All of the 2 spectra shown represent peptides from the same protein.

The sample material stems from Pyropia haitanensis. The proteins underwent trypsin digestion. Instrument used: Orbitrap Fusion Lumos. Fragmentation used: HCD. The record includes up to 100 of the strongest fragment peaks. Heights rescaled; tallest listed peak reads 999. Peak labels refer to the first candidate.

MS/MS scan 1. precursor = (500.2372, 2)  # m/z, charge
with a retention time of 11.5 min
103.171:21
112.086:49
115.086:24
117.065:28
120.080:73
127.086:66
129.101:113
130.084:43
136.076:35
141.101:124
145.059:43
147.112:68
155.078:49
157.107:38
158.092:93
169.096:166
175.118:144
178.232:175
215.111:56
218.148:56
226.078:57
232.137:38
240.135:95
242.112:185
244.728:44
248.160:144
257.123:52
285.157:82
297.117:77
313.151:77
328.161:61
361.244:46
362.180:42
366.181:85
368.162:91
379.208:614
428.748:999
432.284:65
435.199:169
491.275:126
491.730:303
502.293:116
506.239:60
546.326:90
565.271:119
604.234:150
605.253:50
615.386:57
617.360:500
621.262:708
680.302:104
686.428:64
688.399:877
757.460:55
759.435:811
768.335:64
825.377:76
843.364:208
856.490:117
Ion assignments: 175.12: y1 | 232.14: y2 | 379.21: y3 | 565.27: y5 | 680.30: y6 | 843.36: y7 | 435.20: b3 | 506.24: b4 | 621.26: b5 | 768.34: b6 | 157.11: y1-H2O | 158.09: y1-NH3 | 215.11: y2-NH3 | 362.18: y3-NH3 | 604.23: b5-NH3 | 491.73: p-NH3^2 | 112.09: imm(R-NH3) | 120.08: imm(F) | 136.08: imm(Y)
Putative peptide: RYDADFGR (almost certain)

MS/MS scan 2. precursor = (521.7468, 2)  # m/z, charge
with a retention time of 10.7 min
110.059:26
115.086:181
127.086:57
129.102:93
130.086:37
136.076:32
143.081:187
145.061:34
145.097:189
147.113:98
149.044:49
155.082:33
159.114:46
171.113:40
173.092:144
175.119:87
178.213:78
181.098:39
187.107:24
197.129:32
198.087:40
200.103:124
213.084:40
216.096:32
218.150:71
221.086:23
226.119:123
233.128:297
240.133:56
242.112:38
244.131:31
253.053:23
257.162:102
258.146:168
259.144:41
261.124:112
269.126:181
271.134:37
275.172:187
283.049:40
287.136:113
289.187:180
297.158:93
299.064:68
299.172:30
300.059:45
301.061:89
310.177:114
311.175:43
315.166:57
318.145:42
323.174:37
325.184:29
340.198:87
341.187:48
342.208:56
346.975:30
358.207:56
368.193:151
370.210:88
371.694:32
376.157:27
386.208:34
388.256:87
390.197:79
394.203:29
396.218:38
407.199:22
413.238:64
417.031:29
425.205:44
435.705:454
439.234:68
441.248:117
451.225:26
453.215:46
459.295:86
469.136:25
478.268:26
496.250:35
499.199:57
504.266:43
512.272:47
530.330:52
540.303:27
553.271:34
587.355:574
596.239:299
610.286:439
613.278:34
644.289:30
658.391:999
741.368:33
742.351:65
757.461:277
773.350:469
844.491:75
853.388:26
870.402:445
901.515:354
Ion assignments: 147.11: y1 | 275.17: y2 | 390.20: y3 | 610.29: y5 | 773.35: y6 | 870.40: y7 | 435.71: y7^2 | 173.09: b2 | 129.10: y1-H2O | 130.09: y1-NH3 | 257.16: y2-H2O | 258.15: y2-NH3 | 155.08: b2-H2O | 145.10: a2 | 318.15: int PYG | 596.24: int PYGYD | 136.08: imm(Y)
Putative peptide: ATPYGYDQK (almost certain)

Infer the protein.
Uncharacterized protein (I4F81_002438, A0ACC3BPD0, Pyropia yezoensis).

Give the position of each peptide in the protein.
RYDADFGR (191-198), ATPYGYDQK (297-305).

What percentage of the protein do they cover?
17/404 residues (4%).